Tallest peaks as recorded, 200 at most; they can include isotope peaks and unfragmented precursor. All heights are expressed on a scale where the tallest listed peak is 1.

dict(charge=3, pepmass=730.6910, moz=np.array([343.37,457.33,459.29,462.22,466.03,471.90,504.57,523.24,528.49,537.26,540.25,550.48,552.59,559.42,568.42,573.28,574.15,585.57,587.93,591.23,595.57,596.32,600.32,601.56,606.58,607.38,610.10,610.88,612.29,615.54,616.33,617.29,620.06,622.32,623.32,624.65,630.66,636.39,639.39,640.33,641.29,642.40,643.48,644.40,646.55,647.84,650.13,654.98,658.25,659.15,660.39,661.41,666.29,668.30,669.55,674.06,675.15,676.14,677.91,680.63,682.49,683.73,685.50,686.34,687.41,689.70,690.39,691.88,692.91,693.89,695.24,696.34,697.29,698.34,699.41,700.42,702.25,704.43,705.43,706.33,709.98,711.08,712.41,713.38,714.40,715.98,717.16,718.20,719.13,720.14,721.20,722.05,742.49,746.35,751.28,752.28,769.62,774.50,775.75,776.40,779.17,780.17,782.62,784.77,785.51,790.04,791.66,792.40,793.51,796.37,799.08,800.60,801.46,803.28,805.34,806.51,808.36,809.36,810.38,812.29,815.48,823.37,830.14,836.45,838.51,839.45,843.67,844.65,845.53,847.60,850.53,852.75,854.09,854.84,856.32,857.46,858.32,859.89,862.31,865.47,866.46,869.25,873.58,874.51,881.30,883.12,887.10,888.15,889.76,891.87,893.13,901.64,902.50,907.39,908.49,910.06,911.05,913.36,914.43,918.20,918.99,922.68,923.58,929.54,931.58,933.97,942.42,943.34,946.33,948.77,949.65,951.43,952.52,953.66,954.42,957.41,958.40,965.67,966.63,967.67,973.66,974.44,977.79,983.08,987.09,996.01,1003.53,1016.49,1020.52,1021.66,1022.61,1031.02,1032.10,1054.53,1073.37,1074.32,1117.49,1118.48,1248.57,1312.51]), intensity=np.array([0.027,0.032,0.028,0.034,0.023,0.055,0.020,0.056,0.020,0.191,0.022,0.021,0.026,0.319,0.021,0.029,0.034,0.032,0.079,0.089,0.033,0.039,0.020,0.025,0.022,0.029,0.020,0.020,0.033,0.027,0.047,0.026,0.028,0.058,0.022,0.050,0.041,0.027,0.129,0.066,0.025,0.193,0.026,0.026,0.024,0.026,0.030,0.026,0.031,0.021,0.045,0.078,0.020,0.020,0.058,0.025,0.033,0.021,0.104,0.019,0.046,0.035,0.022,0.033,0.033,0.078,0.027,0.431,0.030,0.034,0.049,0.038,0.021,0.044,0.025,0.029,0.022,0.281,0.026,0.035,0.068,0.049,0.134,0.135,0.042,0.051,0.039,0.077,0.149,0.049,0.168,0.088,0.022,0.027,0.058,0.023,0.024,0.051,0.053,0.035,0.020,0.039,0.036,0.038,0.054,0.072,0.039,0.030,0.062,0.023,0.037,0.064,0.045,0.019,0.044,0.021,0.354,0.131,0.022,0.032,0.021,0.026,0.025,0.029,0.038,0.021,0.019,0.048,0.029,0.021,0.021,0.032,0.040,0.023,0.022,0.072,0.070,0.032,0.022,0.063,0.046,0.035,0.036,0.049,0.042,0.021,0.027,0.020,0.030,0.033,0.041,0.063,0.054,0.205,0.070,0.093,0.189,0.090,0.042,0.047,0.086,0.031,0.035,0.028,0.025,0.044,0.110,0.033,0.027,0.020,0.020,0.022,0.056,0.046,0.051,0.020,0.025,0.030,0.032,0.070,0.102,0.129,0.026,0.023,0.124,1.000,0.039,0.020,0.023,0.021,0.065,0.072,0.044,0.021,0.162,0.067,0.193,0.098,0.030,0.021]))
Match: AEKDPVC[+57.0215]LC[+57.0215]PIVGEYSQPK
Estimated confidence: 99%
Mods: carbamidomethylation on C7 and carbamidomethylation on C9 | Calculated mass: 2189.0497 Da | Mass error: +0.7 ppm | Protein match: Neurogenic locus notch-like protein 1 (CGI_10020352, K1QMW2) | Species: Magallana gigas | Neutral mass: 2189.051 Da | Order not shown by the fragments: A1-L8, P10-I11, E14-S16, P18-K19
Annotation: 537.26 (b9^2), 559.42 (y10^2), 639.39 (y11^2), 642.40 (b11^2), 691.88 (b12^2), 751.28 (y6), 752.28 (y6 iso1), 808.36 (y7), 809.36 (y7 iso1), 907.39 (y8), 908.49 (y8 iso1), 910.06 (b16^2), 913.36 (b8), 914.43 (b8 iso1), 974.44 (b17^2), 1073.37 (b9), 1074.32 (b9 iso1), 1117.49 (y10), 1118.48 (y10 iso1)

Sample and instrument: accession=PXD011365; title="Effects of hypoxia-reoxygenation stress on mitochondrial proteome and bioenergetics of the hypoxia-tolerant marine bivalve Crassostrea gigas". Sample source (organism): Magallana gigas. Experimental condition: material: gill mitochondria; extract: phosphoprotein-enriched mitochondrial proteins. enzyme=trypsin. Fragment tolerance: 0.5 m/z.